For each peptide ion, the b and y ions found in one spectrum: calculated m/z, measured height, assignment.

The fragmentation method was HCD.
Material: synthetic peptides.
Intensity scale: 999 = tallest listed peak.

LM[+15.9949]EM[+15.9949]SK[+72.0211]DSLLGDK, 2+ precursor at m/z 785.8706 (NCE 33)
147.113 <480> "y1"
261.127 <466> "b2"
262.140 <165> "y2"
319.161 <999> "y3"
390.169 <188> "b3"
432.245 <585> "y4"
545.329 <160> "y5"
632.361 <408> "y6"
747.388 <544> "y7"
947.504 <210> "y8"
1034.536 <614> "y9"
1181.572 <181> "y10"
1310.614 <458> "y11"

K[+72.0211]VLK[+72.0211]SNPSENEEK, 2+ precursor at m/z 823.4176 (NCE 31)
147.113 <103> "y1"
276.155 <90> "y2"
300.192 <999> "b2"
368.161 <13> "y6^2+"
405.198 <54> "y3"
413.276 <670> "b3"
517.225 <6> "y9^2+"
519.241 <254> "y4"
613.392 <109> "b4"
617.283 <25> "y10^2+"
621.322 <6> "b10^2+"
648.284 <98> "y5"
673.825 <71> "y11^2+"
700.424 <61> "b5"
723.360 <4> "y12^2+"
735.316 <127> "y6"
814.467 <27> "b6"
832.368 <883> "y7"
946.411 <289> "y8"
1033.443 <774> "y9"
1127.594 <3> "b9"
1233.559 <413> "y10"
1241.637 <12> "b10"
1346.643 <550> "y11"
1370.680 <2> "b11"
1445.712 <41> "y12"
1499.722 <6> "b12"

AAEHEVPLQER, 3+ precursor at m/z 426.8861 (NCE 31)
143.081 <225> "b2"
175.119 <449> "y1"
205.095 <3> "b4^2+"
216.614 <11> "y3^2+"
269.616 <29> "b5^2+"
273.156 <33> "y4^2+"
304.162 <309> "y2"
321.682 <445> "y5^2+"
367.677 <156> "b7^2+"
424.219 <21> "b8^2+"
432.220 <999> "y3"
488.248 <24> "b9^2+"
504.267 <134> "y8^2+"
538.226 <477> "b5"
545.304 <363> "y4"
568.788 <43> "y9^2+"
604.307 <40> "y10^2+"
642.357 <742> "y5"
734.347 <22> "b7"
741.425 <47> "y6"
847.431 <9> "b8"
870.468 <59> "y7"
1007.527 <3> "y8"